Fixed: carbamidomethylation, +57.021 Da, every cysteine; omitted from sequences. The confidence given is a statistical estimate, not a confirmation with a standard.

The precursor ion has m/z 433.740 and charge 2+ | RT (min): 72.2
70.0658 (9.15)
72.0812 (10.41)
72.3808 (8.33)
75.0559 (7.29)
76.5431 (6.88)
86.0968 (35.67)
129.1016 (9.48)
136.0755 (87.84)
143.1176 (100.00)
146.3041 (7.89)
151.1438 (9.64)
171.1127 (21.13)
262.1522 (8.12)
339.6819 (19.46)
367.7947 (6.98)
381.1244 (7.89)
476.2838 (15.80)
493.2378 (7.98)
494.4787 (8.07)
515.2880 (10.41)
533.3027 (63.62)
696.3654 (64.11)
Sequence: GIYGTISR
Conf.: secure, 99%
Modifications: none
Explained intensity: 81%
Bonds covered: 4 of 7
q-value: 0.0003
Protein match: Complement C5 (C5, P01031)
Residues: 948-955
Taxon: Homo sapiens
Observed mass: 865.465 Da
Order taken from the database: G1-I2, T5-I6, S7-R8
Peak annotations:
143.1176  a2
136.0755  immonium Y
696.3654  y6
533.3027  y5
86.0968  immonium L/I
171.1127  b2
339.6819  y6-18(2+)
476.2838  y4
515.2880  y5-18
262.1522  y2

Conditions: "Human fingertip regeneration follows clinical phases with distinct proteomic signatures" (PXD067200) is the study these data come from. The sample comes from Homo sapiens. Sample details: material: wound fluid; clinical group: fingertip amputation wound; treatment: silicone finger cap. Proteolysis: trypsin. Data acquired on Q Exactive HF.